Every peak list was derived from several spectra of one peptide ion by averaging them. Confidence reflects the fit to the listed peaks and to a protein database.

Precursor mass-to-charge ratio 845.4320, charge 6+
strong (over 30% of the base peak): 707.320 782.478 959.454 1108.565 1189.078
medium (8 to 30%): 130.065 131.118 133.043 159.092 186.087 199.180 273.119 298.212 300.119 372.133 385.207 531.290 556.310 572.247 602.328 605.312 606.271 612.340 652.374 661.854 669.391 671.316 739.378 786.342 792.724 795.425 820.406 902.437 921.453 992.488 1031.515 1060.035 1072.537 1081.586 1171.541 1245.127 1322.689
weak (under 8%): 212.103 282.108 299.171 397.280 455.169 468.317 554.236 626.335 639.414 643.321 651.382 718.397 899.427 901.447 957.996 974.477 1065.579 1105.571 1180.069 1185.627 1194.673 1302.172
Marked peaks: 531.29 -> y5 | 602.33 -> y6 | 902.44 -> y10 | 959.45 -> y11 | 1072.54 -> y12 | 1185.63 -> y13 | 1322.69 -> y14 | 661.85 -> y14++ | 901.45 -> y18++ | 958.00 -> y19++ | 1031.52 -> y20++ | 1060.04 -> y21++ | 1108.57 -> y22++ | 739.38 -> y22+++ | 792.72 -> y23+++ | 1245.13 -> y24++ | 298.21 -> b3 | 397.28 -> b4 | 468.32 -> b5 | 669.39 -> b7 | 782.48 -> b8 | 1081.59 -> b11 | 1194.67 -> b12 | 1180.07 -> y23-NH3++ | 651.38 -> b7-H2O | 652.37 -> b7-NH3 | 199.18 -> a2 | 273.12 -> int. ASN | 282.11 -> int. PSD-H2O | 300.12 -> int. PSD | 133.04 -> immonium C(cam)
Assignment: IIAVASNIPSDIVPDC(cam)TVVDLSGQ(deam)ILC(cam)PGFIDQHVHLIGGGGEAGPTTR
Match confidence: high
Other possibilities: IIAVASN(deam)IPSDIVPDC(cam)TVVDLSGQILC(cam)PGFIDQHVHLIGGGGEAGPTTR [very low]
These differ only in where the modification sits.
Modified residues: carbamidomethylation on C16, deamidation on Q24 and carbamidomethylation on C27; Intensity explained: 57%

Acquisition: Sample from Escherichia coli. Fragmentation = HCD.